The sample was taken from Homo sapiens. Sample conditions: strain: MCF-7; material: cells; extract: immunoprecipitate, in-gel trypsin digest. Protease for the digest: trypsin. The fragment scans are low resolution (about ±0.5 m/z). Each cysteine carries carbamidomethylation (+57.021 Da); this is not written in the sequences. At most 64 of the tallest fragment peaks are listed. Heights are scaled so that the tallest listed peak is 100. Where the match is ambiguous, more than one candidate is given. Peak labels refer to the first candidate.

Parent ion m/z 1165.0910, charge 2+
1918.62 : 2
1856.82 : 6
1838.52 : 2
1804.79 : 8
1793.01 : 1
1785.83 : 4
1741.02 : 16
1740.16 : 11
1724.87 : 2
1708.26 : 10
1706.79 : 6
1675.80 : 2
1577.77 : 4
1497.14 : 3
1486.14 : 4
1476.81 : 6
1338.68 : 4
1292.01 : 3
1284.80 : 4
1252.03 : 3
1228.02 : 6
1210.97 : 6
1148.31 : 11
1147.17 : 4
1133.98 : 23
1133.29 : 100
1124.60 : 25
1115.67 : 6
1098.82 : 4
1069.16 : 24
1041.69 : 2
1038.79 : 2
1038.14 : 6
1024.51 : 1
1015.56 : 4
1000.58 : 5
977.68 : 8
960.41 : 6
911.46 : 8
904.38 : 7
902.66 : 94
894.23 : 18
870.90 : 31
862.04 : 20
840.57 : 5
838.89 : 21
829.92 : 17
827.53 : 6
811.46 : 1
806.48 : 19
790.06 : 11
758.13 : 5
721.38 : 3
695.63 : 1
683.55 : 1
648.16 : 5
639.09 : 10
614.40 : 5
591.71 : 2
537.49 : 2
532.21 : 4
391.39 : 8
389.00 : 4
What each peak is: {"537.49": "y4+", "1015.56": "y8+", "1476.81": "y12+", "1577.77": "y13+", "1706.79": "y14+", "902.66": "y15++", "1115.67": "y19++", "1038.79": "b10+", "1793.01": "b16+", "811.46": "y6-H2O+", "911.46": "y7-NH3+", "1785.83": "y15-H2O+", "1000.58": "y17-H2O++"}
Assignment: VVIVDPETGKEM[Oxidation]SVYEAYRK 0.90
Molecular formula: C103H165N25O34S; Precursor mass error: +0.1 ppm; Matched intensity: 22%; Bonds covered: 8 of 19; Organism: Homo sapiens; Measured neutral mass: 2328.167 Da; Residues the ladder does not order: V2-D5, G9-K10, E11-M12, S13-E16, A17-K20